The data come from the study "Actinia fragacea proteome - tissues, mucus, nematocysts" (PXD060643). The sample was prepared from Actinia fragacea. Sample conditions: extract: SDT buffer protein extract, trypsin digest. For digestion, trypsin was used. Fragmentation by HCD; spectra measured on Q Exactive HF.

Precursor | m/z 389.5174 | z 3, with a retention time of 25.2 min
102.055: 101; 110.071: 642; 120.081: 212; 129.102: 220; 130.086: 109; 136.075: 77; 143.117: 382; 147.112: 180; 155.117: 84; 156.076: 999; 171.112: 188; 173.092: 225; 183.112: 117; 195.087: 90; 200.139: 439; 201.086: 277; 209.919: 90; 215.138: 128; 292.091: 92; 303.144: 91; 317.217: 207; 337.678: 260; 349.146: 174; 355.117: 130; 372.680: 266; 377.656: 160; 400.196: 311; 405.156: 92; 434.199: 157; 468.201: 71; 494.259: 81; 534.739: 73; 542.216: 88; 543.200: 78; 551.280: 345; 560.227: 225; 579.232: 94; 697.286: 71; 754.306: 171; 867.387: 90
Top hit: VAELGHC[Carbamidomethyl]PFH
Confidence: near certain
Modified residues: carbamidomethylation on C7; Molecular formula: C52H75N15O14S; Monoisotopic mass: 1165.5339 Da; Error: -3.0 ppm; Matched intensity: 63%; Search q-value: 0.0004; Measured neutral mass: 1165.530 Da; Peptide ends: one end was not made by the enzyme; Residues the ladder does not order: V1-A2
Fragment assignments: 156.076 = y1+ | 303.144 = y2+ | 400.196 = y3+ | 560.227 = y4+ | 697.286 = y5+ | 349.146 = y5++ | 754.306 = y6+ | 377.656 = y6++ | 867.387 = y7+ | 434.199 = y7++ | 171.112 = b2+ | 542.216 = y4-H2O+ | 143.117 = a2+ | 173.092 = int(AE-CO) | 195.087 = int(GH) | 201.086 = int(AE) | 355.117 = int(GHC[Carbamidomethyl]) | 405.156 = int(C[Carbamidomethyl]PF) | 468.201 = int(LGHC[Carbamidomethyl]) | 102.055 = Imm-E | 110.071 = Imm-H | 120.081 = Imm-F